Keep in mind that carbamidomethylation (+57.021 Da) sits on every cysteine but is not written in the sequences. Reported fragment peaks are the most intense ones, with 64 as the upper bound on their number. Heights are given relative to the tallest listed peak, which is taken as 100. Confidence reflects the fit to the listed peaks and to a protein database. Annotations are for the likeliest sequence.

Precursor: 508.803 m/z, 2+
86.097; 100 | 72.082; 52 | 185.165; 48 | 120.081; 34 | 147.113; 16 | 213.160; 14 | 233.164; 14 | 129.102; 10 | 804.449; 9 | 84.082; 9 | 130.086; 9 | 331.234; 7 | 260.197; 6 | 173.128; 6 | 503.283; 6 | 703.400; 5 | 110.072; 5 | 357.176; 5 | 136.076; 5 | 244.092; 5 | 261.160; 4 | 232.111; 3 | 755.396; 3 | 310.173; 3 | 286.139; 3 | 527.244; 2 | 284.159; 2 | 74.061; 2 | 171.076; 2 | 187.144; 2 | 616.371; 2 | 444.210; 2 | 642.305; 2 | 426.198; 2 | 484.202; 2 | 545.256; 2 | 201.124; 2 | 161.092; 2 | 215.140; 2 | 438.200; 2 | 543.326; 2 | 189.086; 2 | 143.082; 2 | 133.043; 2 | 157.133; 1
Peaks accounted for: 147.113 (y1), 260.197 (y2), 331.234 (y3), 503.283 (y5), 616.371 (y6), 703.400 (y7), 804.449 (y8), 213.160 (b2), 129.102 (y1-H2O), 130.086 (y1-NH3), 185.165 (a2), 161.092 (internal-TS-CO), 171.076 (internal-TS-H2O), 173.128 (internal-SL-CO), 187.144 (internal-LT-CO), 189.086 (internal-TS), 201.124 (internal-SL), 215.140 (internal-LT), 244.092 (internal-GDA), 286.139 (internal-LGD), 357.176 (internal-LGDA), 72.082 (imm. V), 74.061 (imm. T), 84.082 (imm. K-NH3), 86.097 (imm. L/I)
Call: VLTSLGDAIK 99%
PTMs: none; Calculated mass: 1015.5914 Da; Explained intensity: 78%; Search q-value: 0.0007; From protein: Hemoglobin subunit gamma-2 (HBG2, P69892); Position in protein: 68-77; Organism: Homo sapiens; Measured neutral mass: 1015.591 Da

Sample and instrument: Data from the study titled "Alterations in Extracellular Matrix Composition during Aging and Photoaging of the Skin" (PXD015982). The sample analysed here came from Homo sapiens. Conditions of this sample: material: skin, forearm (sun-exposed); extract: cellular fraction (NaCl/CHAPS). Proteolytic enzyme: trypsin. Spectra from LTQ Orbitrap Velos.